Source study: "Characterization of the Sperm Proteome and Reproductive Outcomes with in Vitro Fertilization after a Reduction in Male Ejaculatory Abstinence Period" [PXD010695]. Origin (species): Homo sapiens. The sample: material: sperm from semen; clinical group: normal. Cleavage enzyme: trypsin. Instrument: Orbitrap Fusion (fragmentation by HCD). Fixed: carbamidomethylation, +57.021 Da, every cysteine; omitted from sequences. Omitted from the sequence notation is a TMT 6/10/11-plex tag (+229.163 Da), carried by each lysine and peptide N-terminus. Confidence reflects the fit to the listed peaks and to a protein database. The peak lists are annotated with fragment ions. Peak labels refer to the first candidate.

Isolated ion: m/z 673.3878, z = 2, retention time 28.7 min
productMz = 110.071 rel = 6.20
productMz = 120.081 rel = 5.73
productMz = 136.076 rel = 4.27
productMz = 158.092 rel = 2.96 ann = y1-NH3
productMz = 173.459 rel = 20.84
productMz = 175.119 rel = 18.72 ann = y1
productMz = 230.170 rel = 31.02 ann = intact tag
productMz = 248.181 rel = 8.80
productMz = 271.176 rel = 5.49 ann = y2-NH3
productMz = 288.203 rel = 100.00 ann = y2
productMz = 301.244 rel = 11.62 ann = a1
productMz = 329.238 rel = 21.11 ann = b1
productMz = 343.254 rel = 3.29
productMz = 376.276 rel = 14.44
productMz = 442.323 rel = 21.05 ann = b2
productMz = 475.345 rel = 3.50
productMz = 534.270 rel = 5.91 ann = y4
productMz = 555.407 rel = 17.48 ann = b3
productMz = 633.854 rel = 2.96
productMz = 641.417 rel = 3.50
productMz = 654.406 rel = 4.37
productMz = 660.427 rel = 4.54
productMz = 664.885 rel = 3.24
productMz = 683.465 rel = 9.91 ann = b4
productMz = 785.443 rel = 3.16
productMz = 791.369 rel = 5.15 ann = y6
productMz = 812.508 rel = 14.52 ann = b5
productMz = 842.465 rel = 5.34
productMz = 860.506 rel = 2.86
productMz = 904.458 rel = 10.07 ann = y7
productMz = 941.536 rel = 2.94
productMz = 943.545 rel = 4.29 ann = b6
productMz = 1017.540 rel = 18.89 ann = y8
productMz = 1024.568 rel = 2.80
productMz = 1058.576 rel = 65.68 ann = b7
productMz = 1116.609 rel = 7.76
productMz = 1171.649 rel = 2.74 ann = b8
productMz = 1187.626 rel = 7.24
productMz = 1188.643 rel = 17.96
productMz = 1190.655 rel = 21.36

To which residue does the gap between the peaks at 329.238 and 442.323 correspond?
The separation is 113.085, consistent with leucine or isoleucine (L/I) at residue mass 113.084.

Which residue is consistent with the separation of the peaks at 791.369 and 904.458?
Difference 113.089, in line with leucine or isoleucine (L/I) (residue mass 113.084).

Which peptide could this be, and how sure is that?
1. VLIQEMDLR	0.99

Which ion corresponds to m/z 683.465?
The ion b4 gives the peak at m/z 683.465; it corresponds to the first 4 residues (VLIQ), charge 1+.

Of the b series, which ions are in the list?
b1, b2, b3, b4, b5, b6, b7 and b8.

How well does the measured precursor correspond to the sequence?
Calculated m/z: 673.3892; error: -2.1 ppm.

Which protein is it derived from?
Intermembrane lipid transfer protein VPS13A (VPS13A, Q96RL7), residues 2706 to 2714.